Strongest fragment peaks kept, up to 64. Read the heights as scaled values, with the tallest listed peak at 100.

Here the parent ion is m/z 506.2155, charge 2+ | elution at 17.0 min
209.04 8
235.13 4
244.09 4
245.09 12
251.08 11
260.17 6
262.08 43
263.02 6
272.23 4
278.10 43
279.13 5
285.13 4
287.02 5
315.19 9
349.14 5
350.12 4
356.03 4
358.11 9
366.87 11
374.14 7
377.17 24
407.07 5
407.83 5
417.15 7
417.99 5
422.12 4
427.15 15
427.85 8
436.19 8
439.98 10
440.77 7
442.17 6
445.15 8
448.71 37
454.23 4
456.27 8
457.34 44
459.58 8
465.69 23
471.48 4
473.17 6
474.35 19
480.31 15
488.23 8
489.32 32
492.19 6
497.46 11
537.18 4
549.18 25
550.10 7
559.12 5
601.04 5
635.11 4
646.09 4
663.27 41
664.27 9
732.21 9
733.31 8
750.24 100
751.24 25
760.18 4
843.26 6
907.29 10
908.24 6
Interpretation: NM(ox)SNGDVMK
Match confidence: 99%
Also possible: none close
PTMs: oxidation on M2; Molecular formula: C38H66N12O16S2; Intensity explained: 45%; Cleavages seen: 5 of 8; Source protein: Peptidyl-prolyl cis-trans isomerase B (ppiB, P35137); Observed mass: 1010.416 Da
Peak annotations:
209.04 8 n/a
235.13 4 n/a
244.09 4 b2-18
245.09 12 b2-17
251.08 11 n/a
260.17 6 y2-18
262.08 43 b2
263.02 6 n/a
272.23 4 n/a
278.10 43 y2
279.13 5 n/a
285.13 4 n/a
287.02 5 n/a
315.19 9 n/a
349.14 5 b3
350.12 4 n/a
356.03 4 n/a
358.11 9 n/a
366.87 11 n/a
374.14 7 n/a
377.17 24 y3
407.07 5 n/a
407.83 5 n/a
417.15 7 n/a
417.99 5 n/a
422.12 4 n/a
427.15 15 n/a
427.85 8 n/a
436.19 8 n/a
439.98 10 n/a
440.77 7 n/a
442.17 6 n/a
445.15 8 b4-18
448.71 37 n/a
454.23 4 n/a
456.27 8 n/a
457.34 44 n/a
459.58 8 n/a
465.69 23 n/a
471.48 4 n/a
473.17 6 n/a
474.35 19 n/a
480.31 15 n/a
488.23 8 n/a
489.32 32 n/a
492.19 6 n/a
497.46 11 precursor-18(2+)
537.18 4 n/a
549.18 25 y5
550.10 7 y5 13C
559.12 5 n/a
601.04 5 n/a
635.11 4 b6
646.09 4 n/a
663.27 41 y6
664.27 9 y6 13C
732.21 9 n/a
733.31 8 n/a
750.24 100 y7
751.24 25 y7 13C
760.18 4 n/a
843.26 6 n/a
907.29 10 n/a
908.24 6 n/a

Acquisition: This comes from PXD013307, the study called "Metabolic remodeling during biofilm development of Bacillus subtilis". Material from Bacillus subtilis subsp. subtilis NCIB 3610 = ATCC 6051 = DSM 10 was analysed. The sample: strain: NCIB 3610; material: pellicle biofilm cells; time: 28 h. The peptides come from proteins digested with trypsin. Frag. method: HCD. Expect fragment mass errors of up to 0.5 m/z.